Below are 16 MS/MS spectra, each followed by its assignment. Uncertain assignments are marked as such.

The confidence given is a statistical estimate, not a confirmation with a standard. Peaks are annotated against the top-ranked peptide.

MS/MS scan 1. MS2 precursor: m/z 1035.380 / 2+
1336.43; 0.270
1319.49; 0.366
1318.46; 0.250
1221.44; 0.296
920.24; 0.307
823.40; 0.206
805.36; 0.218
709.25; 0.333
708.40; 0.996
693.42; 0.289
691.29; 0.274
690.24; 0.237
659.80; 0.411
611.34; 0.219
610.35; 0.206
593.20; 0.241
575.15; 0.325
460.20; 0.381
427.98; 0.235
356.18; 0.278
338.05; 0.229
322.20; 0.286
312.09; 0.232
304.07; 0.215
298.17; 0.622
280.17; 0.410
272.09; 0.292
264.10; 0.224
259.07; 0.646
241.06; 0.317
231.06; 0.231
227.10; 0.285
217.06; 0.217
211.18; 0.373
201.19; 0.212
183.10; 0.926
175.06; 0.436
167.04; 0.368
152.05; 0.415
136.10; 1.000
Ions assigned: no assignments
Candidates: none found

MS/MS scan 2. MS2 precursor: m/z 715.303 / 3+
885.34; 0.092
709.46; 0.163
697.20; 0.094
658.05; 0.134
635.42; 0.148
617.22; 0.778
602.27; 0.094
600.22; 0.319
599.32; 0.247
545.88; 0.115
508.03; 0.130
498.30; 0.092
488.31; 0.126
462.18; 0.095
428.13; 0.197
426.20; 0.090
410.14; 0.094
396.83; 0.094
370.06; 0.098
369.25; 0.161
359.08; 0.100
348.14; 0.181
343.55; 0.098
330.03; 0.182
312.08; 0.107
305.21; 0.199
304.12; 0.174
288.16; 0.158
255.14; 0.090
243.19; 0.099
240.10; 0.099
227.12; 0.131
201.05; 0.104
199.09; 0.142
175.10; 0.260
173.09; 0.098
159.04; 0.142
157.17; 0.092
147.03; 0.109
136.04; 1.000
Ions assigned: no assignments
Candidates: none found

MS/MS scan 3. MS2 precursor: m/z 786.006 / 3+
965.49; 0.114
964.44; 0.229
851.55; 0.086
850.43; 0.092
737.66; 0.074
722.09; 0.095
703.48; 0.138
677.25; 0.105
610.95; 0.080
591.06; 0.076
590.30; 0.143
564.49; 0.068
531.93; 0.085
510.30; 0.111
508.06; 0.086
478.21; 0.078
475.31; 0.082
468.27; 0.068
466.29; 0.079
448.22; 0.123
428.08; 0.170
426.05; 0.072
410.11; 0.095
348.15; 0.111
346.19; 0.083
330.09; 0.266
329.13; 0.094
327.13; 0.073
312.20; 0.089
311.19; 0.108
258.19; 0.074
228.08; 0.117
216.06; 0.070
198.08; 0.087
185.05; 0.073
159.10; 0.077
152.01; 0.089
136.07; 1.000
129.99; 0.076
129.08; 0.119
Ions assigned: no assignments
Candidates: unassigned

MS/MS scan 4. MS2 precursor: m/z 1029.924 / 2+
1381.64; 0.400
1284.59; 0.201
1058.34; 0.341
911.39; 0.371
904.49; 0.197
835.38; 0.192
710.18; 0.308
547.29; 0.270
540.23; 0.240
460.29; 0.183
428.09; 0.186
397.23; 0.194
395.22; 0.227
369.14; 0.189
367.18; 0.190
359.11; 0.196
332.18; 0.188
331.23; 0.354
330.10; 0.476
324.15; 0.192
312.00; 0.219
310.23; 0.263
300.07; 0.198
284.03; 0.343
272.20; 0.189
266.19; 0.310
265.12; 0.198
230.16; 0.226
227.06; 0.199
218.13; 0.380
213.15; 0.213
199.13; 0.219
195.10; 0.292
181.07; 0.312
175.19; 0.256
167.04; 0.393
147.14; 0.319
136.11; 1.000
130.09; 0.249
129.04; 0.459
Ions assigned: 147.14 -> y1; 218.13 -> y2; 331.23 -> y3; 460.29 -> y4; 547.29 -> y5; 710.18 -> y6; 911.39 -> y8; 1058.34 -> y9; 1284.59 -> y11; 129.04 -> y1-H2O; 284.03 -> b3-H3PO4; 136.11 -> imm(Y)
Candidates:
1. LS[+79.9663]TEPS[+79.9663]PEFSNYSEIAK: 50%
2. LST[+79.9663]EPS[+79.9663]PEFSNYSEIAK: 45%
Organism: Mus musculus

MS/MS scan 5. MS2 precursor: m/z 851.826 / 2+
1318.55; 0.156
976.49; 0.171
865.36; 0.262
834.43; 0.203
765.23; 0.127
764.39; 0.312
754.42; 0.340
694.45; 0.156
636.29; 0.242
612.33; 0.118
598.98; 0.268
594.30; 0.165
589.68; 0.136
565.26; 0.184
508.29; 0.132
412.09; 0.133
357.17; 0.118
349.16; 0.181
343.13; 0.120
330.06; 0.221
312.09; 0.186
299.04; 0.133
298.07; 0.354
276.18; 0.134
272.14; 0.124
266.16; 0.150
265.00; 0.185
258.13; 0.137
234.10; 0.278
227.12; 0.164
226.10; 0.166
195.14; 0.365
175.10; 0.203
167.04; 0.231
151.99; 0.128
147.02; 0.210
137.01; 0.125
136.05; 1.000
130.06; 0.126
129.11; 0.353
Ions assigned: 147.02 -> y1; 234.10 -> y2; 349.16 -> y3; 565.26 -> y5; 636.29 -> y6; 764.39 -> y8; 865.36 -> y9; 129.11 -> y1-H2O; 976.49 -> y10-NH3; 694.45 -> y14-H3PO4²⁺; 298.07 -> b3-NH3; 612.33 -> b6-H3PO4; 765.23 -> y8+i
Candidates:
1. NCPS[+79.9663]PMQTGAATDDSK: 99%
Organism: Mus musculus
Order not fixed by the main ion series: N1-Q7, G9-A10, T12-D13

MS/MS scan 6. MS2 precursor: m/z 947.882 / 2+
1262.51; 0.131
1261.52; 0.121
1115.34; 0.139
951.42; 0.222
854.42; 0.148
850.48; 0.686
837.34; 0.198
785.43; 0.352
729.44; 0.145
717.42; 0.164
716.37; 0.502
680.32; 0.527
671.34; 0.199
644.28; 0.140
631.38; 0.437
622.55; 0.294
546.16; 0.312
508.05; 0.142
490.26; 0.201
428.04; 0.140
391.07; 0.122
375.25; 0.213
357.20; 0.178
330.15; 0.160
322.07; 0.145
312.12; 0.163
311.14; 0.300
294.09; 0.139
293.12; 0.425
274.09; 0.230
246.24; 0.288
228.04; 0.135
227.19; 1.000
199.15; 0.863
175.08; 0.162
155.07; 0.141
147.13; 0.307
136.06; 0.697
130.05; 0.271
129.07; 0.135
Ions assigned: 147.13 -> y1; 246.24 -> y2; 375.25 -> y3; 490.26 -> y4; 716.37 -> y6; 227.19 -> b2; 129.07 -> y1-H2O; 130.05 -> y1-NH3; 357.20 -> y3-H2O; 785.43 -> y7-H3PO4; 729.44 -> y13-H3PO4²⁺; 644.28 -> b6-NH3; 199.15 -> a2; 717.42 -> y6+i
Candidates:
1. LLLPGS[+79.9663]S[+79.9663]PSS[+79.9663]PEDEVK: 65%
2. LLLPGSS[+79.9663]PS[+79.9663]S[+79.9663]PEDEVK: 15%
3. LLLPGS[+79.9663]S[+79.9663]PS[+79.9663]SPEDEVK: 10%
4. LLLPGS[+79.9663]SPS[+79.9663]S[+79.9663]PEDEVK: 5%
Organism: Mus musculus

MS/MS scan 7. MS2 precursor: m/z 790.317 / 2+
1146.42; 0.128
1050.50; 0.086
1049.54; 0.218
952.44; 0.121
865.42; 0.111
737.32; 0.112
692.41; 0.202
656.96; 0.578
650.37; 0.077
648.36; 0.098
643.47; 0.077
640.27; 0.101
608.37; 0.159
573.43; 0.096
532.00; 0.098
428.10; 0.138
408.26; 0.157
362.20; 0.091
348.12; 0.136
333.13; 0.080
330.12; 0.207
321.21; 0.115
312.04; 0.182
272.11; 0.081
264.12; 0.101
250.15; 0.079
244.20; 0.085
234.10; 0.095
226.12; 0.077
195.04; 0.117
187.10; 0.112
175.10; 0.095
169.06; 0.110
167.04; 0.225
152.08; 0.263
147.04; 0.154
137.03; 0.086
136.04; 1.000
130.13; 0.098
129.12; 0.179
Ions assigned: 147.04 -> y1; 234.10 -> y2; 321.21 -> y3; 408.26 -> y4; 608.37 -> y6; 737.32 -> y7; 865.42 -> y8; 952.44 -> y9; 1049.54 -> y10; 656.96 -> y12²⁺; 129.12 -> y1-H2O; 169.06 -> b2-H3PO4; 250.15 -> b2-NH3; 1050.50 -> y10+i
Candidates:
1. VS[+79.9663]PS[+79.9663]PSQESLSSSK: 98%
Organism: Mus musculus
Order not fixed by the main ion series: V1-S2, P3-S4, S9-L10

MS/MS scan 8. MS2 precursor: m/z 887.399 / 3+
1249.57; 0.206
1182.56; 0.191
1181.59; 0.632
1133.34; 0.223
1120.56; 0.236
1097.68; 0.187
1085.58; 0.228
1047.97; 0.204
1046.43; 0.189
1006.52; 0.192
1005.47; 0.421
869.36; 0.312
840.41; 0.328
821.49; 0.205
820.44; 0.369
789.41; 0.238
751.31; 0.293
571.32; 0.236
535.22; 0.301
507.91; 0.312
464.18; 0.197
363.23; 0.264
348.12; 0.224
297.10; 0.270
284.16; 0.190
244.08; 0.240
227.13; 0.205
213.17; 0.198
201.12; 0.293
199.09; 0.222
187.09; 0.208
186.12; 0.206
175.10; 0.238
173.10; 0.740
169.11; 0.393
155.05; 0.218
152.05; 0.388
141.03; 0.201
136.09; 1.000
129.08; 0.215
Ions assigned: 175.10 -> y1; 363.23 -> y3; 464.18 -> y4; 535.22 -> y5; 751.31 -> y7; 1046.43 -> y9; 201.12 -> b2; 244.08 -> y2-H2O; 820.44 -> y8-H3PO4; 1005.47 -> y10-H3PO4; 1120.56 -> y11-H3PO4; 1249.57 -> y12-H3PO4; 1047.97 -> y20-H3PO4²⁺; 1097.68 -> y21-H3PO4²⁺; 1181.59 -> y23-H3PO4²⁺; 173.10 -> a2; 821.49 -> y8-H3PO4+i; 1006.52 -> y10-H3PO4+i
Candidates:
1. SLPAVFRPGDSSVEDGQS[+79.9663]SEATTSR: 80%
2. SLPAVFRPGDSSVEDGQSS[+79.9663]EATTSR: 20%
Organism: Mus musculus

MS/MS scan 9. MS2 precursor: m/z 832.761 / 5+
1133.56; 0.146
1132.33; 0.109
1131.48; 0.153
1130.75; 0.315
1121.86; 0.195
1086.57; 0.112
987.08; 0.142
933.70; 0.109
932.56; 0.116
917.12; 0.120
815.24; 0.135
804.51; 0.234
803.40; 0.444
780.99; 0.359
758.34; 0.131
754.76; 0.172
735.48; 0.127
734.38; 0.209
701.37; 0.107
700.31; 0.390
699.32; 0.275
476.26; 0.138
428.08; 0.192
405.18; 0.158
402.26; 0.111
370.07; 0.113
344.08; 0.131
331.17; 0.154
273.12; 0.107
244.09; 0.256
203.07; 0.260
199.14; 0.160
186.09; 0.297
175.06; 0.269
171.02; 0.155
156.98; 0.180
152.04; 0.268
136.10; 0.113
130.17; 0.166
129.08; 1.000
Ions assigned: no assignments
Candidates: unassigned

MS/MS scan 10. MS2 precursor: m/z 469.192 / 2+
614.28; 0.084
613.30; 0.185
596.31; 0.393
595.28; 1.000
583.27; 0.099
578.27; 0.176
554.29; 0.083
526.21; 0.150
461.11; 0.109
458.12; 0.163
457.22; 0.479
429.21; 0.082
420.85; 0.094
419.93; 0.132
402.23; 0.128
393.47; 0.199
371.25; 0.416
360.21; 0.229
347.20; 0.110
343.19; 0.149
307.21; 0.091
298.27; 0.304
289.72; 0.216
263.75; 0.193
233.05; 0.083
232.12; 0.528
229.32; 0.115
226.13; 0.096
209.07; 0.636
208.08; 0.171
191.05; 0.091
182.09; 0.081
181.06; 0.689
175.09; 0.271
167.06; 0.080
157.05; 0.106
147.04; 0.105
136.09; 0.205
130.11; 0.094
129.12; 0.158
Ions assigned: 175.09 -> y1; 232.12 -> y2; 360.21 -> y3; 457.22 -> y4; 229.32 -> y4²⁺; 578.27 -> b5; 157.05 -> y1-H2O; 343.19 -> y3-NH3; 526.21 -> y5-H3PO4; 613.30 -> y6-H3PO4; 209.07 -> b2-H2O; 458.12 -> y4+i; 614.28 -> y6-H3PO4+i
Candidates:
1. EPSS[+79.9663]PQGR: 85%
2. EPS[+79.9663]SPQGR: 15%
Organism: Mus musculus
Order not fixed by the main ion series: E1-S4

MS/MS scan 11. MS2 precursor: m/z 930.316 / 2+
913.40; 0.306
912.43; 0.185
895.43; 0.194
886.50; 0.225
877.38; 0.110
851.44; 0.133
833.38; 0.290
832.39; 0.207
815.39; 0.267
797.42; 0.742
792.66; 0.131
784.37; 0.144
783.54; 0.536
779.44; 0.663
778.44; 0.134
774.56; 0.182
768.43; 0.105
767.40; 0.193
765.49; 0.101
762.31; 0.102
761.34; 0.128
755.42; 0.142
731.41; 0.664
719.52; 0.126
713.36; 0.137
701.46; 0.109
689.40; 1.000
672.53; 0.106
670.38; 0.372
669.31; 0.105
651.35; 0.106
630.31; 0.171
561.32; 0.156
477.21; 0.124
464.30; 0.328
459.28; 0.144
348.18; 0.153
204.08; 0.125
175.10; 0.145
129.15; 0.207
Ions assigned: no assignments
Candidates: unknown

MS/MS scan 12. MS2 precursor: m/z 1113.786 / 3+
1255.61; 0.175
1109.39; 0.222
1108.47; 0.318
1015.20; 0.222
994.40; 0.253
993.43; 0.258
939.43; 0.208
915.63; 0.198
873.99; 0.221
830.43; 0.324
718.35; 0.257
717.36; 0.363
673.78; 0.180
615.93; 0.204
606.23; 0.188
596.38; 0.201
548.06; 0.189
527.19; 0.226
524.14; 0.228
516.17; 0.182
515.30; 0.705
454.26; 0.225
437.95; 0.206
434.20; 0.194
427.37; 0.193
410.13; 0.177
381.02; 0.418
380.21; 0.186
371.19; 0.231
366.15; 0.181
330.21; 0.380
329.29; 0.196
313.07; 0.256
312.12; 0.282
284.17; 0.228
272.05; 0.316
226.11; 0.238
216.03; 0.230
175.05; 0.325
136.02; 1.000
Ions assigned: no assignments
Candidates: not identified

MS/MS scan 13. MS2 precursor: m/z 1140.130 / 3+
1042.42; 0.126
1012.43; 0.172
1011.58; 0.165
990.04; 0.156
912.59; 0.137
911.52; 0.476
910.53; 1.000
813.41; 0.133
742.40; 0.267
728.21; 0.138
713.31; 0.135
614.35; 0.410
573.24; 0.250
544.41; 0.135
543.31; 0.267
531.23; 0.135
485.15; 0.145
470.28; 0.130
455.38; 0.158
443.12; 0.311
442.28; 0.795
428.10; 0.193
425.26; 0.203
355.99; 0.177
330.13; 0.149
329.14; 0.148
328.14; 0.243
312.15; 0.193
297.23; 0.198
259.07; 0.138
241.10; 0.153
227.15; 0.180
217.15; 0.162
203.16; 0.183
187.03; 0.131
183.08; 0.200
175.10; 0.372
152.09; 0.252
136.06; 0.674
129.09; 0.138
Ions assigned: no assignments
Candidates: none found

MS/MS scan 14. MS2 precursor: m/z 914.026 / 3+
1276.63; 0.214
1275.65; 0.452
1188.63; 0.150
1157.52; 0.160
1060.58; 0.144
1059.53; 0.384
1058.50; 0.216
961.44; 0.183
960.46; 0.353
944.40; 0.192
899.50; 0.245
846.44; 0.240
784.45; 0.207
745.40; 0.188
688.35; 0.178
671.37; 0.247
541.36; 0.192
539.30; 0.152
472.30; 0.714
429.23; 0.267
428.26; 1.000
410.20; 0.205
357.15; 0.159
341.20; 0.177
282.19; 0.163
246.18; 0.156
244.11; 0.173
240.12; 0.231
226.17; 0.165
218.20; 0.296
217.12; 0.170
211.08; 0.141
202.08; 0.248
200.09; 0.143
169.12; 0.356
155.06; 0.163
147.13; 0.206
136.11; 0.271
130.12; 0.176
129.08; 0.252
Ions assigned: no assignments
Candidates: unknown

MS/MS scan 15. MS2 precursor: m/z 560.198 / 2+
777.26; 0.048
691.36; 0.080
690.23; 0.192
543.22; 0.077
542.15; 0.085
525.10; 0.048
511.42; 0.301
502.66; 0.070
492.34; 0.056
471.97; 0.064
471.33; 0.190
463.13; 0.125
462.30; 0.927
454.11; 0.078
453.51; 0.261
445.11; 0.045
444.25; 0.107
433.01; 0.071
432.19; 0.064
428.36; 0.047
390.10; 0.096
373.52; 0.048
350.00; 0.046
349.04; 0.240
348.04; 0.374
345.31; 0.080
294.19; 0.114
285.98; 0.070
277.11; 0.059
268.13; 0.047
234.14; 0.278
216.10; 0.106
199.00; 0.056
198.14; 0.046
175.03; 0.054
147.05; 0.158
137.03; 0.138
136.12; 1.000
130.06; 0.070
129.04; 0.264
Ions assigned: no assignments
Candidates: unknown

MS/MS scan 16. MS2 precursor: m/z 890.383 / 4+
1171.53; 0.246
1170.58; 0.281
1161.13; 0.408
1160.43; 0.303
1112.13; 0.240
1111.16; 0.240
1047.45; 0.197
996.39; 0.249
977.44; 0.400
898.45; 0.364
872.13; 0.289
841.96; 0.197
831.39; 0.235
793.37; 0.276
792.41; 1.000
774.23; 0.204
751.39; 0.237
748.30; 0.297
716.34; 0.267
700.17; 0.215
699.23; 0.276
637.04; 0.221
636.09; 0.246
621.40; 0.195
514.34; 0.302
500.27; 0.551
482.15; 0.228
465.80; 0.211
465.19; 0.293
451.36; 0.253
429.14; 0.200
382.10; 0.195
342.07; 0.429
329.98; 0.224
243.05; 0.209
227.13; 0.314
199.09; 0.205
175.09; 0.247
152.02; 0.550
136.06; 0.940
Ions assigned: no assignments
Candidates: no peptide assigned

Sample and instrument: The biological material was derived from Mus musculus. The mass spectrometer used for acquisition was Orbitrap Fusion Lumos. The fragment scans are low resolution (about ±0.5 m/z).